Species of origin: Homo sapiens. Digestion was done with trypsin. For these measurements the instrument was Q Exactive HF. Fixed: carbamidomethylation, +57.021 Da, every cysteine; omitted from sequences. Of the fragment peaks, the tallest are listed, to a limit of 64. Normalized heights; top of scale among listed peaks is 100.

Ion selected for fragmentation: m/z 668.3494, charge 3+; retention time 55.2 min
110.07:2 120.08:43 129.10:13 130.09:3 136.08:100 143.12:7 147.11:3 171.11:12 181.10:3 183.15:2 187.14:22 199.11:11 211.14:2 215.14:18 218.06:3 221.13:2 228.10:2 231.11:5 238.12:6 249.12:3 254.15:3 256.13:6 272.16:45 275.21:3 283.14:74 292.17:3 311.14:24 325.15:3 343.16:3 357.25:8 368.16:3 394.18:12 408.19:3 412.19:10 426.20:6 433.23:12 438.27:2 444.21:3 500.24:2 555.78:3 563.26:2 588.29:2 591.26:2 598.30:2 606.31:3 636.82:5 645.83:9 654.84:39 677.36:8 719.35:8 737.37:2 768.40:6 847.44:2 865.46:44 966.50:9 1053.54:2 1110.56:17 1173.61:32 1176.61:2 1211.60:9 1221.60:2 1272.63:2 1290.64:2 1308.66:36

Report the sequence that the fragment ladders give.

With m/z 668.3494 and charge 3+, the precursor has a neutral mass of 2002.026 Da.

y series read C-terminus first; origin at water plus a proton (19.018):
y1 147.11: +128.09 = K
y2 275.21: +128.10 = K
y3 438.27: +163.06 = Y
y4 598.30: +160.03 = C(+57.02)
y6 768.40: +170.10 = maybe A + V, or G + L/I; order not shown
y7 865.46: +97.06 = P
y8 966.50: +101.04 = T
y9 1053.54: +87.04 = S
y10 1110.56: +57.02 = G
y11 1211.60: +101.04 = T
y12 1308.66: +97.06 = P
What is left from the last y ion to MH+: 694.37 = an open gap

b series from the N-terminal end, starting value H+ (1.007):
b2 311.14: +310.13 = maybe F + Y; order not shown
b3 412.19: +101.05 = T

Across the two ladders, b 412.19 to the complement of y 1308.66: 283.19 = an open gap

These steps get as far as (310.13 Da)T(283.19 Da)PTGSTP(170.10 Da)CYKK, leaving the gaps open.

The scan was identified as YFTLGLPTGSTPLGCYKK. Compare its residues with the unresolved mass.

Gap 310.13 -> YF (310.132)
Gap 283.19 -> LGL (283.190)
Gap 170.10 -> LG (170.106)
The peptide's calculated mass is 2002.023 Da.

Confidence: high, 99%
Assignments: 136.08 Y immonium | 283.14 a2+ | 272.16 internal-TLG | 865.46 y7+ | 120.08 F immonium | 654.84 y12++ | 1308.66 y12+ | 311.14 b2+ | 187.14 internal-TL-CO | 215.14 internal-TL | 1110.56 y10+ | 129.10 y1-H2O+ | 433.23 y7++ | 394.18 b3-H2O+ | 171.11 internal-LG | 199.11 internal-PT | 412.19 b3+ | 1211.60 y11+ | 966.50 y8+ | 645.83 y12-H2O++ | 719.35 internal-PLGCYK | 677.36 b6-H2O+ | 143.12 internal-LG-CO | 238.12 internal-PTG-H2O | 256.13 internal-PTG | 768.40 y6+ | 231.11 internal-FT-H2O | 147.11 y1+ | 292.17 internal-YK | 249.12 internal-FT | 181.10 internal-PT-H2O | 555.78 y10++ | 218.06 internal-GC | 130.09 y1-NH3+ | 275.21 y2+ | 606.31 y11++ | 444.21 internal-PTGST | 343.16 internal-PTGS | 254.15 internal-TLG-H2O | 598.30 y4+ | 1290.64 y12-H2O+ | 438.27 y3+ | 1053.54 y9+ | 221.13 internal-FT-CO | 211.14 internal-LP | 183.15 internal-LP-CO | 591.26 internal-PLGCY